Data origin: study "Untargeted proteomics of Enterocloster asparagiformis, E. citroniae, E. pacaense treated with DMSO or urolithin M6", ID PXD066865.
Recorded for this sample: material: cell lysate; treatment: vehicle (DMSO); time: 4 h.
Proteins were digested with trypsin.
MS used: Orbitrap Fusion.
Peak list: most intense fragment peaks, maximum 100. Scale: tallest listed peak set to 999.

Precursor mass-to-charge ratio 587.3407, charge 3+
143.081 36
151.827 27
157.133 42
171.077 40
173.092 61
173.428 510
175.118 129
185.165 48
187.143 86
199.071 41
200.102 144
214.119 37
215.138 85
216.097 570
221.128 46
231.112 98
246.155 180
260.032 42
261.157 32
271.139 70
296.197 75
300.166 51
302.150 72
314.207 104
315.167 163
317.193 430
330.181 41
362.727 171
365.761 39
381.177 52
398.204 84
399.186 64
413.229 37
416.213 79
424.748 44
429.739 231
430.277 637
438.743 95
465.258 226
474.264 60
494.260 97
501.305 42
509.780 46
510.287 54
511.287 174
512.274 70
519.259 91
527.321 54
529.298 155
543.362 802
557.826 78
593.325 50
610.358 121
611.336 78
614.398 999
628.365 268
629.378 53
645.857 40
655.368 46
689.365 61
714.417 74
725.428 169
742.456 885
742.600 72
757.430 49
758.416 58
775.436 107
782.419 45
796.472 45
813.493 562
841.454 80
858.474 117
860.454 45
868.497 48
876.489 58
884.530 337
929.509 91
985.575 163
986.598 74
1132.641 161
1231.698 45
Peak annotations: y6+ = 614.398; y7+ = 742.456; y5+ = 543.362; y4+ = 430.277; b2+ = 216.097; y8+ = 813.493; y3+ = 317.193; y9+ = 884.530; b6+ = 628.365; y2+ = 246.155; b5-H2O+ = 511.287; y7-NH3+ = 725.428; y10+ = 985.575; b3+ = 315.167; y11+ = 1132.641; b5+ = 529.298; internal-AQ = 200.102; y1+ = 175.118; b6-H2O+ = 610.358; b8-H2O+ = 858.474; b7+ = 775.436; internal-VTL = 314.207; b9-H2O+ = 929.509; internal-TL-CO = 187.143; internal-TL = 215.138; b4-H2O+ = 398.204; b4+ = 416.213; y11-H2O++ = 557.826; b6-NH3+ = 611.336; internal-VTL-H2O = 296.197; y14-H2O++ = 714.417; b5-NH3+ = 512.274; internal-AAQ = 271.139; b4-NH3+ = 399.186; internal-TA = 173.092; b8+ = 876.489; y3-NH3+ = 300.166; b7-H2O+ = 757.430; y8-NH3+ = 796.472; a5+ = 501.305; b2-NH3+ = 199.071; internal-NV = 214.119; internal-AA = 143.081
Hits: {"TNVTLVFTAAQALLAAR": "high"}
Bond coverage: 15 of 16 | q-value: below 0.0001